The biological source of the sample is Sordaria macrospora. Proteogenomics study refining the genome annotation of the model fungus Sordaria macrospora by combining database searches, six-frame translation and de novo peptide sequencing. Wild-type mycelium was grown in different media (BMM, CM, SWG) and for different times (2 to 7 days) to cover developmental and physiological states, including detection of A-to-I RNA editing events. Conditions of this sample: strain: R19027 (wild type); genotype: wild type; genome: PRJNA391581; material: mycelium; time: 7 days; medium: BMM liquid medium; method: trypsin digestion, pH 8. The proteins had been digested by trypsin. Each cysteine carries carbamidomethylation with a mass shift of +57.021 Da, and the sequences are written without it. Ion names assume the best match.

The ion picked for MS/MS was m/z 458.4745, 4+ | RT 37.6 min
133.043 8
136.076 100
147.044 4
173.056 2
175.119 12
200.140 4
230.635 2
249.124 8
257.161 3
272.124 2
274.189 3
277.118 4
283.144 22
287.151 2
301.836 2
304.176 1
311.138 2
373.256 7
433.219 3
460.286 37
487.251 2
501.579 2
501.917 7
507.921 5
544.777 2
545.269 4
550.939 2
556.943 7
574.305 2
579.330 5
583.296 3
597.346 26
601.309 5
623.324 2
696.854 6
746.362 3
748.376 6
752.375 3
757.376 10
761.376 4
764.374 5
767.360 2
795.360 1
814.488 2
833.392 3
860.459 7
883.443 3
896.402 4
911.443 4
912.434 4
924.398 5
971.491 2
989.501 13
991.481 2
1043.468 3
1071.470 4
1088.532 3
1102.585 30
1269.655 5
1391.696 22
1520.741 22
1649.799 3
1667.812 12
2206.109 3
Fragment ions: y1 = 175.12, y2 = 274.19, y3 = 373.26, y4 = 460.29, y5 = 597.35, y6 = 757.38, y8 = 991.48, y9 = 1088.53, y9++ = 544.78, y11 = 1391.70, y12 = 1520.74, y13 = 1667.81, b2 = 311.14, b7 = 911.44, y2-NH3 = 257.16, y5-H2O = 579.33, y13-H2O = 1649.80, a2 = 283.14, a7 = 883.44, int FE-CO = 249.12, int FE = 277.12, int FR = 304.18, int EFR = 433.22, imm C(cam) = 133.04, imm Y = 136.08
Putative peptide: YFEFRPAYCHSVVR
Conf.: very high
Mods: only the fixed ones | Chemical formula: C85H119N23O21S | Theoretical neutral mass: 1829.8672 Da | Mass error: +0.9 ppm | Matched intensity: 65% | Cleavages seen: 12 of 13 | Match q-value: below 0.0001 | Protein: PLC-like phosphodiesterase (SMACR_01498, A0A8S8ZHM2)
Further peaks fit a co-eluting peptide: DGVIEATLDRER/3 at m/z 458.57, with b2 = 173.06, b3 = 272.12, y7 = 860.46, y8 = 989.50, y9 = 1102.59